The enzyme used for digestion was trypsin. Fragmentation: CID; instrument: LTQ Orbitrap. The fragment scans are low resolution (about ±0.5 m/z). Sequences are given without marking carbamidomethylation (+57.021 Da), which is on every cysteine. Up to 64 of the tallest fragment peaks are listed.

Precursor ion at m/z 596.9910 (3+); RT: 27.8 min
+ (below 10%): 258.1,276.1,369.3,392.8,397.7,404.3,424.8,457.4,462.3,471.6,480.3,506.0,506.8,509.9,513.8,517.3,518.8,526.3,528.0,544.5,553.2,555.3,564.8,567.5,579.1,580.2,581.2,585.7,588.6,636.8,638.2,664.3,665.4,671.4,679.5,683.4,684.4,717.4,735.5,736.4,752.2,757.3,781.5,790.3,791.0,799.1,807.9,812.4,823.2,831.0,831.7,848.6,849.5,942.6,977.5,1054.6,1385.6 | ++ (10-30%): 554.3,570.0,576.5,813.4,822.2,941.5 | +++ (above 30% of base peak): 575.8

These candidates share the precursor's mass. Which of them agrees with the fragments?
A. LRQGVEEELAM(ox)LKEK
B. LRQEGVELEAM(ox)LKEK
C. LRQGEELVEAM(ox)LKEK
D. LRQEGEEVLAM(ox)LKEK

It's A: LRQGVEEELAM(ox)LKEK. For the b and y ions, the match counts are 19 for A, 15 for B, 11 for C and 15 for D.

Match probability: 99%
Peaks accounted for:
258.1 y2-H2O
276.1 y2
397.7 b7-H2O 2+
424.8 y7 2+
480.3 y8-H2O 2+
517.3 y4
518.8 b9-H2O 2+
526.3 a5
528.0 b9 2+
664.3 y5
683.4 b6
684.4 b6 iso1
717.4 y6-H2O
735.5 y6
812.4 b7
822.2 b14 2+
848.6 y7
849.5 y7 iso1
941.5 b8
942.6 b8 iso1
977.5 y8
1054.6 b9
1385.6 b12